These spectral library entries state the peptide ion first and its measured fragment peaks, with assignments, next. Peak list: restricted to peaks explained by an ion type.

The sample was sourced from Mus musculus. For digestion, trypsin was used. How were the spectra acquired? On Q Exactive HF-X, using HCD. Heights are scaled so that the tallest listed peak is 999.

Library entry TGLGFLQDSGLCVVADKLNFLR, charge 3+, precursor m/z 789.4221
- 171.1131: 259 internal GL
- 175.1194: 382 y1
- 177.1025: 171 internal GF-CO
- 205.0980: 188 internal GF
- 228.1346: 265 internal LN
- 242.1506: 285 internal LQ
- 272.1607: 225 b3
- 311.1722: 166 b4-H2O
- 318.1825: 235 internal LGF
- 329.1822: 246 b4
- 357.1783: 140 internal LQD
- 435.2704: 101 y3
- 448.2568: 264 a5
- 458.2392: 260 b5-H2O
- 476.2528: 257 b5
- 538.3160: 118 y9++
- 549.3192: 287 y4
- 561.3387: 108 a6
- 571.3259: 156 b6-H2O
- 589.3354: 107 b6
- 639.3587: 181 y11++
- 662.4022: 301 y5
- 724.4150: 211 y13++
- 767.9282: 390 y14++
- 825.4402: 791 y15++
- 880.9583: 763 y16-NH3++
- 889.4714: 698 y16++
- 905.5255: 370 y7
- 946.0126: 648 y17++
- 976.5603: 999 y8
- 1019.5542: 289 y18++
- 1048.0590: 371 y19++
- 1048.5518: 530 y19++ isotope
- 1075.6230: 776 y9
- 1174.7042: 324 y10
- 1277.7019: 601 y11
- 1447.8097: 218 y13
- 1649.8768: 271 y15
Probability correct: 0.99

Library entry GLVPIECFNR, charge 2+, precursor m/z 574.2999
- 84.0450: 86 Imm-E-H2O
- 86.0969: 999 Imm-L/I
- 87.0558: 41 Imm-N
- 120.0809: 484 Imm-F
- 171.1127: 310 b2
- 175.1190: 213 y1
- 183.1492: 390 internal PI-CO
- 211.1438: 134 internal PI
- 340.1888: 38 internal PIE
- 439.7126: 279 y7++
- 539.2379: 103 y4
- 668.2808: 307 y5
- 781.3649: 135 y6
- 878.4172: 456 y7
- 977.4938: 12 y8
Probability correct: 0.99

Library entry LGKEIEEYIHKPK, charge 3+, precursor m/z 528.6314
- 110.0717: 304 Imm-H
- 129.1024: 999 y1-H2O
- 136.0757: 275 Imm-Y
- 147.1129: 119 y1
- 244.1657: 355 y2
- 372.2603: 107 y3
- 428.2498: 75 b4
- 509.3222: 162 y4
- 622.4041: 57 y5
- 634.3401: 57 y10-H2O++
- 643.3349: 80 y10++
- 914.5035: 44 y7
- 962.4839: 58 b8
- 1026.5245: 13 y8-NH3
- 1156.6266: 13 y9
Probability correct: 0.99